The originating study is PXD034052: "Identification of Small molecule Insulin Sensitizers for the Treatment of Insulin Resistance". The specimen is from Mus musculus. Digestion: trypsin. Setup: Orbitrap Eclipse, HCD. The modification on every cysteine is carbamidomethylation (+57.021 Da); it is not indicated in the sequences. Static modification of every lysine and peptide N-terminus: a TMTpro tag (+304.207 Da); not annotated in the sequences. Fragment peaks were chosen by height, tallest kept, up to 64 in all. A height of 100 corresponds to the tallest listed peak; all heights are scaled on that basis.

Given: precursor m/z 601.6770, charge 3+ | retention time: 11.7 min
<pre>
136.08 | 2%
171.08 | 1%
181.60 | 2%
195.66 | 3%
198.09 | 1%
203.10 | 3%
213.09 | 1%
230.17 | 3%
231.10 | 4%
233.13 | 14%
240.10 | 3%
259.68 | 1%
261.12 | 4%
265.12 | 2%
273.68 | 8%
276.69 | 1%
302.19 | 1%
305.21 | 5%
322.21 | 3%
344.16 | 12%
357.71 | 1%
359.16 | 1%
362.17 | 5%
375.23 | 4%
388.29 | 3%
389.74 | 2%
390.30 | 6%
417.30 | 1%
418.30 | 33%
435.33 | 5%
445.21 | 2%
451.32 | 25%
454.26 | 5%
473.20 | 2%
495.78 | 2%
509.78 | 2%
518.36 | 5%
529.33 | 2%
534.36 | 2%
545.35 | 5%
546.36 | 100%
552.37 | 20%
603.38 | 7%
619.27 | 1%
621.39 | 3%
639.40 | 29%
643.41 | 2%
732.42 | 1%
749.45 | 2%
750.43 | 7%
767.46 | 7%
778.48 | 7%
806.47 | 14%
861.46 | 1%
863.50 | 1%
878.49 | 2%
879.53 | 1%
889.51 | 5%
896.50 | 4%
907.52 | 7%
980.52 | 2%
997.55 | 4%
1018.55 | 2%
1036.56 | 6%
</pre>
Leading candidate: IQPYTEQSTK
P(correct): 99%
Mods: only the fixed ones
Chemical formula: C68[13C]14H133N15[15N]4O25
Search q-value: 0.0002
Measured neutral mass: 1802.009 Da
Order not shown by the fragments: none
Fragment annotation: 136.08 imm(Y); 203.10 int(TE-CO); 213.09 int(TE-H2O); 231.10 int(TE); 233.13 int(PY-CO); 261.12 int(PY); 265.12 int(YT); 276.69 y2(2+); 305.21 intact tag; 344.16 int(PYT-H2O); 359.16 int(TEQ); 362.17 int(PYT); 375.23 y4-H2O(2+); 390.30 a1; 418.30 b1; 451.32 y1; 518.36 a2; 529.33 b2-NH3; 534.36 y2-H2O; 546.36 b2; 552.37 y2; 619.27 int(PYTEQ); 621.39 y3-H2O; 639.40 y3; 643.41 b3; 749.45 y4-H2O; 750.43 y4-NH3; 767.46 y4; 778.48 a4; 806.47 b4; 878.49 y5-H2O; 879.53 a5; 889.51 b5-H2O; 896.50 y5; 907.52 b5; 980.52 y6-NH3; 997.55 y6; 1018.55 b6-H2O; 1036.56 b6